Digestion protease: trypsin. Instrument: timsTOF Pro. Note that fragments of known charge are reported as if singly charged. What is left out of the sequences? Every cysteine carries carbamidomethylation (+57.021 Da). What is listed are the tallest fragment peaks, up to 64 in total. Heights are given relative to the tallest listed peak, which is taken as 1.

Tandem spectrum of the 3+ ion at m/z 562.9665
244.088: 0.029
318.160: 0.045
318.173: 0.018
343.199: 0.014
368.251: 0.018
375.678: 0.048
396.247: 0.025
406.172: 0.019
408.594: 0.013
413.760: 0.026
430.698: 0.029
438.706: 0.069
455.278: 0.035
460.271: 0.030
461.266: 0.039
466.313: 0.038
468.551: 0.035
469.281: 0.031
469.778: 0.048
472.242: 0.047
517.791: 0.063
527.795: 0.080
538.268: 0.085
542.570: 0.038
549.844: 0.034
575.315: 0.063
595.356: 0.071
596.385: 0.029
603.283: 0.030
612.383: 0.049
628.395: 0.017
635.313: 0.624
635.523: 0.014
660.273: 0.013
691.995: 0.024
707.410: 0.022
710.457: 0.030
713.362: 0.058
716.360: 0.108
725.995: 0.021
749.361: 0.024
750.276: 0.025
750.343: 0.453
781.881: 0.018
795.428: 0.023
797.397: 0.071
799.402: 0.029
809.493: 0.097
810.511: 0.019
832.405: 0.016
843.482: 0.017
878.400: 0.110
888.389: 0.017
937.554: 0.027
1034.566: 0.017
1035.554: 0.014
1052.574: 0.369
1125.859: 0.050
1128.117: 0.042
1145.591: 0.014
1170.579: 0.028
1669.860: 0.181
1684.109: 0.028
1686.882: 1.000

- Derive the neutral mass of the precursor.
  1685.878 Da, calculated as (m/z − 1.00728) × 3.

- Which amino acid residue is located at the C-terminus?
  Arginine, i.e. R.

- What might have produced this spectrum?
    VRPLEK[hydroxyisobutyryl]QDPFESR	0.90

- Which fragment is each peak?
  - y4, 538.27
- y5, 635.31
- y5++, 318.16
- y6, 750.34
- y6++, 375.68
- y7, 878.40
- y11++, 716.36
- b4, 466.31
- b5, 595.36
- b6, 809.49
- b7, 937.55
- b7++, 469.28
- b8, 1052.57
- b9++, 575.32
- b11++, 713.36
- y7-H2O++, 430.70
- b6-H2O++, 396.25
- b7-H2O++, 460.27
- b8-H2O, 1034.57
- b8-NH3, 1035.55
- b8-H2O++, 517.79
- prec, 1686.88
- int(K[hydroxyisobutyryl]Q), 343.20
- int(EK[hydroxyisobutyryl]Q), 472.24

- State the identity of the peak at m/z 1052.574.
  That's b8 at m/z 1052.574, in other words the first 8 residues (VRPLEKQD), charge 1+.

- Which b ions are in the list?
  b4, b5, b6, b7, b8, b9 and b11.

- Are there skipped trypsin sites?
  Count: 0.

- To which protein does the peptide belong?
  Oxysterol-binding protein-related protein 11 (Osbpl11, Q8CI95), residues 668 to 680.